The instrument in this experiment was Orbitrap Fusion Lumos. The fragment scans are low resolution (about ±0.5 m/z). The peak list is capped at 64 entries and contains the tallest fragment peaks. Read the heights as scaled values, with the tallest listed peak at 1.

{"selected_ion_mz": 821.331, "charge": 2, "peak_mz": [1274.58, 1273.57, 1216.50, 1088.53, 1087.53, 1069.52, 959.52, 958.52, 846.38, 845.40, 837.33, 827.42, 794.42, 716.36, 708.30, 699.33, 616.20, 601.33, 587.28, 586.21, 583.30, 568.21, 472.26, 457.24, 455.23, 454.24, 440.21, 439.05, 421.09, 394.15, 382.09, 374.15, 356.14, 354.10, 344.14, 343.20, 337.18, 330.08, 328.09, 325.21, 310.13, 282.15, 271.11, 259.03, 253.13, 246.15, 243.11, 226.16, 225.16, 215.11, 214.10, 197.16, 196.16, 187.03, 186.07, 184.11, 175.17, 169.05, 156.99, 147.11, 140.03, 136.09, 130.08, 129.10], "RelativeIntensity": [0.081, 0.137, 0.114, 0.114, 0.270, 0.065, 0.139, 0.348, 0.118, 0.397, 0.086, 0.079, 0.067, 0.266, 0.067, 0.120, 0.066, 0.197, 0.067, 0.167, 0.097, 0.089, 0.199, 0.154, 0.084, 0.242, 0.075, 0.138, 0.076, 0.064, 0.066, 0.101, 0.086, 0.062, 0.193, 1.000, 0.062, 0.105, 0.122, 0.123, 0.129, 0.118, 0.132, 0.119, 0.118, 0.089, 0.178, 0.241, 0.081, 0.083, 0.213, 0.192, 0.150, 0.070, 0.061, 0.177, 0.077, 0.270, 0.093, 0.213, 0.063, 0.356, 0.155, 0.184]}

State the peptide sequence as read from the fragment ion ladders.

Given a precursor m/z of 821.331 and a charge of 2+, the neutral mass equals 1640.647 Da.

y ions in order from the C-terminus, measured from water plus a proton (19.018):
y1 147.11: +128.09 = K/Q
y2 246.15: +99.04 = V
y3 343.20: +97.05 = P
y4 472.26: +129.06 = E
y5 601.33: +129.07 = E
y6 716.36: +115.03 = D
y7 845.40: +129.04 = E
y8 958.52: +113.12 = L/I
y9 1087.53: +129.01 = E
y10 1216.50: +128.97 = E
y11 1273.57: +57.07 = G
From the last y ion to the whole peptide (MH+): 368.08 = a gap of unknown composition

From these steps alone: {368.08}GEELEDEEPV(K/Q). Mass does not tell L from I, so L stands for either.

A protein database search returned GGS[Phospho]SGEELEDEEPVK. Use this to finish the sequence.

368.08: GGS[Phospho]S, 368.073 by calculation
Whole peptide: calculated 1640.645 Da, measured 1640.647.

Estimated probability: 0.85
Runners-up: GGSS[Phospho]GEELEDEEPVK [0.10]
Peaks accounted for for the first candidate:
129.10,y1-H2O
147.11,y1
184.11,b3-H3PO4
246.15,y2
271.11,b4-H3PO4
282.15,b3
325.21,y3-H2O
328.09,b5-H3PO4
343.20,y3
454.24,y4-H2O
457.24,b6-H3PO4
472.26,y4
583.30,y5-H2O
586.21,b7-H3PO4
587.28,b7-H3PO4 iso1
601.33,y5
699.33,b8-H3PO4 or y6-NH3
716.36,y6
827.42,y7-H2O
845.40,y7
846.38,y7 iso1
958.52,y8
959.52,y8 iso1
1069.52,y9-H2O
1087.53,y9
1088.53,y9 iso1
1216.50,y10
1273.57,y11
1274.58,y11 iso1